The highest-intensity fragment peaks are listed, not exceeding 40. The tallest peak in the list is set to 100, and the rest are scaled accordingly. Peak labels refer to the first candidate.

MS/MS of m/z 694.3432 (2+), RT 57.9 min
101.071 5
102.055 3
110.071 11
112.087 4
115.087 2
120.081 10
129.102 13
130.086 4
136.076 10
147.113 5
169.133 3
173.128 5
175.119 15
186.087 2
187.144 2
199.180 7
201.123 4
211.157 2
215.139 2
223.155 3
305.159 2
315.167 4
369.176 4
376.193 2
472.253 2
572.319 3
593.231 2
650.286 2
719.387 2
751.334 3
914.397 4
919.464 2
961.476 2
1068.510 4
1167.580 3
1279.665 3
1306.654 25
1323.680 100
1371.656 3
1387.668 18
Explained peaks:
101.071 → Q immonium
102.055 → E immonium
112.087 → R-NH3 immonium
120.081 → F immonium
175.119 → y1
305.159 → y2-NH3
472.253 → b4
919.464 → b8
1068.510 → y9-CH4SO
1167.580 → y10-CH4SO
Call: RVSEQFTAM[Oxidation]FR
Probability: 90%
Next best: none
Modifications: oxidation on M9
Error: +0.3 ppm
Explained intensity: 17%
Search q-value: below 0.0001
Measured neutral mass: 1386.672 Da
Stretches of unproven order: R1-E4, Q5-A8, M9-F10

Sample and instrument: Species: Schistosoma mansoni. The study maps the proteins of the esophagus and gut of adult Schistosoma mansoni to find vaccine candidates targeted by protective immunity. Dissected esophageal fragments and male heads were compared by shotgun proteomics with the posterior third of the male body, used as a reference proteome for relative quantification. Conditions of this sample: material: male head; time: adult, 45 days after mouse infection; sex: male. Protein digestion was performed with trypsin.